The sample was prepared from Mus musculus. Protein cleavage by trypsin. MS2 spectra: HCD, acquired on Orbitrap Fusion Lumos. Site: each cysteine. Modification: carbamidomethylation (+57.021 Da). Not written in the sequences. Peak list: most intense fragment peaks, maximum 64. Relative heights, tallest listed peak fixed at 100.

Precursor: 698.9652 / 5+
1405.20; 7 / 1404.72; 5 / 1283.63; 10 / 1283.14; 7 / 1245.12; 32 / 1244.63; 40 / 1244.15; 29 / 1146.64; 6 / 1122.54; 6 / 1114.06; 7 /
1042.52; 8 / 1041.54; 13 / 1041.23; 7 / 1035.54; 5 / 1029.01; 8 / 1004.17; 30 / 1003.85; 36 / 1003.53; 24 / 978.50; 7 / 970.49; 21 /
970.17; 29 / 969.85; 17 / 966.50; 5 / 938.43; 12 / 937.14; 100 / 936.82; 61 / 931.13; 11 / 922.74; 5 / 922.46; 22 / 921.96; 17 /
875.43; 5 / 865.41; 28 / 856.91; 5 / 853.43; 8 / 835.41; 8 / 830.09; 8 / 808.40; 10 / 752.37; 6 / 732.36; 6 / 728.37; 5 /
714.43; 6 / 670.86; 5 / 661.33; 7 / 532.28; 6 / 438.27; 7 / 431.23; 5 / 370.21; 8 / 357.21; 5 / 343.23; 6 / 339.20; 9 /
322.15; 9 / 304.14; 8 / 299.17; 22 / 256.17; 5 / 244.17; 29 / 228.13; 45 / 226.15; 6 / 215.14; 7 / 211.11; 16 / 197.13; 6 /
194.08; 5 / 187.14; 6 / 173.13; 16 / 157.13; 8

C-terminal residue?
K (lysine).

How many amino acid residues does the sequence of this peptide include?
Length: 32 residues.

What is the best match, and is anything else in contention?
VQAALTVPSHPYGITLLNCDGHSMTLGWKVPK
Estimated probability: 99%

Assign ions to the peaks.
211.11 = b2-NH3, 226.15 = y2-H2O, 228.13 = b2, 244.17 = y2, 256.17 = internal AAL, 299.17 = b3, 304.14 = internal PSH-H2O, 322.15 = internal PSH, 343.23 = y3, 357.21 = internal AALT, 370.21 = b4, 670.86 = y12^2+, 714.43 = y6, 728.37 = y13^2+, 808.40 = y14^2+, 856.91 = y15-NH3^2+, 865.41 = y15^2+, 875.43 = y23^3+, 921.96 = y16^2+, 978.50 = y17^2+, 1029.01 = y18^2+, 1114.06 = y20^2+, 1146.64 = y10, 1404.72 = y25^2+

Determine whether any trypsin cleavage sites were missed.
1; cleavage was missed after K29.